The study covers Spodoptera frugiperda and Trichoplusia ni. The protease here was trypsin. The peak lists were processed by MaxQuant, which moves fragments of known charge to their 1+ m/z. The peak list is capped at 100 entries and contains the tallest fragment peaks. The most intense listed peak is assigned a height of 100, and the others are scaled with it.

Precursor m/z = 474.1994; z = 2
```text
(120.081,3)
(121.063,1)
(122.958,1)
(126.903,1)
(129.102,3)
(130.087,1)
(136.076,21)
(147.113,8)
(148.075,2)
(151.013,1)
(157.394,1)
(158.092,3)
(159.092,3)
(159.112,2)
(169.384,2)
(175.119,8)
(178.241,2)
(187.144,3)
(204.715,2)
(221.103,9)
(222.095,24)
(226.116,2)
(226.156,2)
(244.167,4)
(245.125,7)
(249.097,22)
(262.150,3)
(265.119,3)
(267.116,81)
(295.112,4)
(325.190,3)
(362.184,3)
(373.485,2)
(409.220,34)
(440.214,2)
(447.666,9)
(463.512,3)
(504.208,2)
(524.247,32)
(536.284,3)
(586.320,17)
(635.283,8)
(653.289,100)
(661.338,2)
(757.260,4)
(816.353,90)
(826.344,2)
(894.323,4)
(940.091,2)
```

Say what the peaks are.
ion	m/z
y1 +R	175.12
y2 +S	262.15
y3 +F	409.22
y4 +D	524.25
y5 +E	653.29
y6 +Y	816.35
b2 +MY	295.11
y1-17	158.09
y2-17	245.13
y5-18	635.28
a2	267.12
imm F	120.08
imm Y	136.08

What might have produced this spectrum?
MYEDFSR
ID confidence: 99%

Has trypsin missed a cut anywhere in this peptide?
Count: 0.